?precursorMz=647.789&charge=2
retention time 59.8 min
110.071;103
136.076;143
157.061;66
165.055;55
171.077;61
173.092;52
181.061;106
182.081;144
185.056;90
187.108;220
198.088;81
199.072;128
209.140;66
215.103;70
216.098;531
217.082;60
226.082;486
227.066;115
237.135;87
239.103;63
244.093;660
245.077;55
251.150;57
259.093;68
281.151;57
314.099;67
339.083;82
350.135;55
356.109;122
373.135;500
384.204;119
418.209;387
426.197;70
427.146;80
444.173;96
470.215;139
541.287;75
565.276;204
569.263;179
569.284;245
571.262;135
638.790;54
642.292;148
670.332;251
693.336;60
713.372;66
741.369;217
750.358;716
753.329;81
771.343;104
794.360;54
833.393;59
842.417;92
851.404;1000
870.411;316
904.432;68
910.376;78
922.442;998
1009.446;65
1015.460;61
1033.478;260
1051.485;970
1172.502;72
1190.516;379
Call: NEEATGQFHVY, 99%
Neutral mass: 1293.563 Da
Fragment assignments:
mz,ion
851.404,y7
922.442,y8
1051.485,y9
750.358,y6
244.093,b2
216.098,a2
373.135,b3
226.082,b2-H2O
418.209,y3
1033.478,y9-H2O
565.276,y4
182.081,y1
136.076,imm. Y
470.215,internal GQFH
356.109,b3-NH3
384.204,internal FHV
227.066,b2-NH3
110.071,imm. H
444.173,b4
237.135,internal HV
427.146,b4-NH3
259.093,internal EE
904.432,y8-H2O
209.140,internal HV-CO
693.336,y5
833.393,y7-H2O
281.151,y2
638.790,prec-H2O^2
173.092,internal AT

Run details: The sample under study is from Homo sapiens. Sample details: material: primary tumor tissue (large intestine); clinical group: colorectal adenocarcinoma; extract: HLA class I peptides (W6/32 immunoprecipitation). Take into account that no protease digestion was applied to these peptides. Instrument used: Orbitrap Ascend.